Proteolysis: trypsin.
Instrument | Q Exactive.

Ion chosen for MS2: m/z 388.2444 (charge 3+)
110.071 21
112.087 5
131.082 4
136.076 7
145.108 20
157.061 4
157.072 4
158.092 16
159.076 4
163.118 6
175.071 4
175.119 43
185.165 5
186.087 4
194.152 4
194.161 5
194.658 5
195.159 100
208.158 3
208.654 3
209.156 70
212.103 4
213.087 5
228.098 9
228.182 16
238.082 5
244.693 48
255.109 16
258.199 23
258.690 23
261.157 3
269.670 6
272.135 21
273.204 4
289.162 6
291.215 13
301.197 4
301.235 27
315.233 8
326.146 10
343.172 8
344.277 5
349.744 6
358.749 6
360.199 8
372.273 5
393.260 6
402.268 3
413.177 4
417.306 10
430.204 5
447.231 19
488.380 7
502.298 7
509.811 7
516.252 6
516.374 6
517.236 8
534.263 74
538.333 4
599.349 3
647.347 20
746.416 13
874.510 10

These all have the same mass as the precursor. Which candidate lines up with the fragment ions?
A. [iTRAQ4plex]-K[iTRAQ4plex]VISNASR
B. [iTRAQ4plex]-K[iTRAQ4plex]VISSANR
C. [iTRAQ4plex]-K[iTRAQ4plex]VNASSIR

Choose B, [iTRAQ4plex]-K[iTRAQ4plex]VISSANR. How many b and y ions does each candidate match? 11 for A, 14 for B and 7 for C.

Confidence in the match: very high
Fragment ions:
  112.087 imm(R-NH3)
  131.082 internal SA-CO
  145.108 tag ion
  157.061 internal SS-H2O
  158.092 y1-NH3+
  159.076 internal SA
  175.071 internal SS
  175.119 y1+
  186.087 internal AN
  209.156 b1++
  258.690 b2++
  272.135 y2-NH3+
  289.162 y2+
  315.233 b3++
  343.172 y3-NH3+
  349.744 b4-H2O++
  358.749 b4++
  360.199 y3+
  393.260 b5-H2O++
  402.268 b5++
  417.306 b1+
  430.204 y4-NH3+
  447.231 y4+
  488.380 a2+
  516.252 y5-H2O+
  516.374 b2+
  517.236 y5-NH3+
  534.263 y5+
  647.347 y6+
  746.416 y7+